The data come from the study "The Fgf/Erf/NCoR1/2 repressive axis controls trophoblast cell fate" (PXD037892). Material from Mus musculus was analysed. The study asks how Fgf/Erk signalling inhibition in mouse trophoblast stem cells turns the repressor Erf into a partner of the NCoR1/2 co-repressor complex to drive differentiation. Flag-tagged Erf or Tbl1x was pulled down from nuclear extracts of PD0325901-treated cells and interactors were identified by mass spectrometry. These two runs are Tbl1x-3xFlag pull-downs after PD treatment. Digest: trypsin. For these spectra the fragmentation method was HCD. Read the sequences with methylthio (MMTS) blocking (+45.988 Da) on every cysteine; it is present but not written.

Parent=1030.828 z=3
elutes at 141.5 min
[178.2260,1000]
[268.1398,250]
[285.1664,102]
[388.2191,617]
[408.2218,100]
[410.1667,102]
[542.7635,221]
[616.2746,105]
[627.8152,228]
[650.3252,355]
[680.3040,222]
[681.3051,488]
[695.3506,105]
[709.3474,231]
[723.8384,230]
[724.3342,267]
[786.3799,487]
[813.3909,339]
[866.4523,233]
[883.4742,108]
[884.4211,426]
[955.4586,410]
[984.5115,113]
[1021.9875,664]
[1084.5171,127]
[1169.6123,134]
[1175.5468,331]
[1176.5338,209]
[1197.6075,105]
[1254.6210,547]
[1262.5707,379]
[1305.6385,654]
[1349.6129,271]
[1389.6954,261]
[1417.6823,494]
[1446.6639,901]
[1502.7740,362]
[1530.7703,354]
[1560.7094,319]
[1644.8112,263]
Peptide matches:
* QRPGQGLEW(diox)IGRIAPGSGSTYYNEM(ox)FK (0.30)
* QRPGQGLEW(diox)IGRIAP(ox)GSGSTYYNEMFK (0.10)
Localization is not certain.
Precursor neutral mass: 3089.462 Da
Explained peaks (best match):
[178.2260,1000] <unknown>
[268.1398,250] <b2-NH3>
[285.1664,102] <b2>
[388.2191,617] <unknown>
[408.2218,100] <unknown>
[410.1667,102] <unknown>
[542.7635,221] <b9^2+>
[616.2746,105] <unknown>
[627.8152,228] <b11^2+>
[650.3252,355] <unknown>
[680.3040,222] <unknown>
[681.3051,488] <unknown>
[695.3506,105] <unknown>
[709.3474,231] <unknown>
[723.8384,230] <unknown>
[724.3342,267] <unknown>
[786.3799,487] <unknown>
[813.3909,339] <unknown>
[866.4523,233] <b8>
[883.4742,108] <unknown>
[884.4211,426] <unknown>
[955.4586,410] <unknown>
[984.5115,113] <unknown>
[1021.9875,664] <unknown>
[1084.5171,127] <b9>
[1169.6123,134] <a10>
[1175.5468,331] <unknown>
[1176.5338,209] <unknown>
[1197.6075,105] <b10>
[1254.6210,547] <b11>
[1262.5707,379] <unknown>
[1305.6385,654] <unknown>
[1349.6129,271] <unknown>
[1389.6954,261] <unknown>
[1417.6823,494] <unknown>
[1446.6639,901] <unknown>
[1502.7740,362] <unknown>
[1530.7703,354] <unknown>
[1560.7094,319] <unknown>
[1644.8112,263] <unknown>